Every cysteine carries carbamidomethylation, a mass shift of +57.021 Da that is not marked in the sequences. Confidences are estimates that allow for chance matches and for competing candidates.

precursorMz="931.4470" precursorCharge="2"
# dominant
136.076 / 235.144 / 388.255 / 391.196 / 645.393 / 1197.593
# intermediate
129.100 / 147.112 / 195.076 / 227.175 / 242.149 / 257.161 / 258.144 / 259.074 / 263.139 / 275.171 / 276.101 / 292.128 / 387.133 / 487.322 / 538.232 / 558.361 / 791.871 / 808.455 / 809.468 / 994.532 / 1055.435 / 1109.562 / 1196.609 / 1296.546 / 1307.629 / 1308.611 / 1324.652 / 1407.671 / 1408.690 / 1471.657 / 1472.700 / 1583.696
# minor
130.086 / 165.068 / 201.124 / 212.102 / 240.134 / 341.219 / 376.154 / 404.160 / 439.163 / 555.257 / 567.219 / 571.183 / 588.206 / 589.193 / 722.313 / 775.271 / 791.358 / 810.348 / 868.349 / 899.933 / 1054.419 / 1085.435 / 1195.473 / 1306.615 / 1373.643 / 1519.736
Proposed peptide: VYQM[Oxidation]QSDWYSAVLQK, secure
Molecular formula: C84H124N20O26S
Precursor mass error: +4.2 ppm
Explained intensity: 63%
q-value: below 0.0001
Source protein: Glutaminase A (SMACR_02525, A0A8S8ZQD4)
Order not shown by the fragments: V1-Y2, Q5-S6
Ions assigned: y3 388.255, y6 645.393, a2 235.144, Imm-Y 136.076, b3 391.196, y8 994.532, y4 487.322, y2-NH3 258.144, y7 808.455, y9 1109.562, y11 1324.652, y2 275.171, int(QM[Oxidation]) 276.101, int(YQ) 292.128, b2 263.139, y5 558.361, y1 147.112, b4 538.232, y2-H2O 257.161, y11-NH3 1307.629, int(LQ) 242.149, int(YQM[Oxidation]) 439.163, int(QM[Oxidation]Q) 404.160, y1-NH3 130.086, int(VLQ) 341.219, b7 868.349, int(YQM[Oxidation]Q) 567.219, b8 1054.419

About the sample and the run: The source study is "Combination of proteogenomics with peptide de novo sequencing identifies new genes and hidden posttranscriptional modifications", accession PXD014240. Species sampled: Sordaria macrospora. The sample: strain: R19027 (wild type); genotype: wild type; genome: PRJNA391581; material: mycelium; time: 7 days; medium: BMM liquid medium; method: trypsin digestion, pH 8. Digestion of the proteins employed trypsin.